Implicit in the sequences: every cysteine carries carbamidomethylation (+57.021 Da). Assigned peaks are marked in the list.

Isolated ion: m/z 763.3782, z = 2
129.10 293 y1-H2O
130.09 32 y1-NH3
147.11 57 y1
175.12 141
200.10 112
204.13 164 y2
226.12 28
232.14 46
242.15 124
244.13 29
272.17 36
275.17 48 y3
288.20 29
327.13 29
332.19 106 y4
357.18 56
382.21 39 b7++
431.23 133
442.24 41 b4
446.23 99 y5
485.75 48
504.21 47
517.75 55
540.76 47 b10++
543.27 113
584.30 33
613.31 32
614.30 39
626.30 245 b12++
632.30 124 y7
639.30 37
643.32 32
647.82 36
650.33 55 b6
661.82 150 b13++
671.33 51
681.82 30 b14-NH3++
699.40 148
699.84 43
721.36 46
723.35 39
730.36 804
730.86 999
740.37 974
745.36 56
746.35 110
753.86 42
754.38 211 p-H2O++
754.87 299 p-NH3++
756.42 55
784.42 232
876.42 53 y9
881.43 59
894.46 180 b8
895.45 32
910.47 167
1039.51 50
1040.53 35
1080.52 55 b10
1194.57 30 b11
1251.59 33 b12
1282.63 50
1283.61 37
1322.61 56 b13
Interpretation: RGEVHALMGENGAGK, confident
Modified residues: none
Molecular formula: C62H104N22O21S
Theoretical neutral mass: 1524.7467 Da
Cleavages seen: 9 of 14
Neutral mass: 1524.742 Da
Residues the ladder does not order: R1-V4, H5-A6, G9-E10

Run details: The digest was prepared with trypsin.